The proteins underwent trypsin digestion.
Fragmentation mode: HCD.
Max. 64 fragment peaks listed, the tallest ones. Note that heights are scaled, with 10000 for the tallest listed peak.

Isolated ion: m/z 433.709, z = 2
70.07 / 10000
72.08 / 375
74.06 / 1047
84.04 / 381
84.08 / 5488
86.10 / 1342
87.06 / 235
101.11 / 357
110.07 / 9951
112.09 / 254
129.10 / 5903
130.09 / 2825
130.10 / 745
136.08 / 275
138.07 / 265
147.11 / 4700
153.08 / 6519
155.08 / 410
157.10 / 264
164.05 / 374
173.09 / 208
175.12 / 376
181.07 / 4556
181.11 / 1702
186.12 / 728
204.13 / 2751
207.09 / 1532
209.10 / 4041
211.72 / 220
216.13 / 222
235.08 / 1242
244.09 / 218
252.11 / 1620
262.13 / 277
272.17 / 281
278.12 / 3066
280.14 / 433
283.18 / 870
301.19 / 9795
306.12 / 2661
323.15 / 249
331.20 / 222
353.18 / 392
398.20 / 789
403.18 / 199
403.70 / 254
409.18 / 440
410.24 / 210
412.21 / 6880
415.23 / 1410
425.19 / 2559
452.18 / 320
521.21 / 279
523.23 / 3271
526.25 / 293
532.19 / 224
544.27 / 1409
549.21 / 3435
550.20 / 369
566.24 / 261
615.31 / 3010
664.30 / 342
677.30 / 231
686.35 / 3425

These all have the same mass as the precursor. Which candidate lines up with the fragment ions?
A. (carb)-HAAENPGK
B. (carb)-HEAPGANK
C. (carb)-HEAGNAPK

Option: A; peptide: (carb)-HAAENPGK. How many b and y ions match? 12 for A, 3 for B and 3 for C.

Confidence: confident
Annotation: 70.07 = Imm-P; 84.04 = Imm-E-H2O; 84.08 = Imm-K-NH3; 87.06 = Imm-N; 101.11 = Imm-K; 110.07 = Imm-H; 129.10 = y1-H2O; 130.09 = y1-NH3; 147.11 = y1; 153.08 = a1; 155.08 = internal-PG; 181.07 = b1; 186.12 = y2-H2O; 204.13 = y2; 244.09 = internal-EN; 252.11 = b2; 283.18 = y3-H2O; 301.19 = y3; 323.15 = b3; 398.20 = y4-NH3; 415.23 = y4; 425.19 = p-NH3^2+; 452.18 = b4; 526.25 = y5-H2O; 544.27 = y5; 549.21 = b5-NH3; 566.24 = b5; 615.31 = y6; 686.35 = y7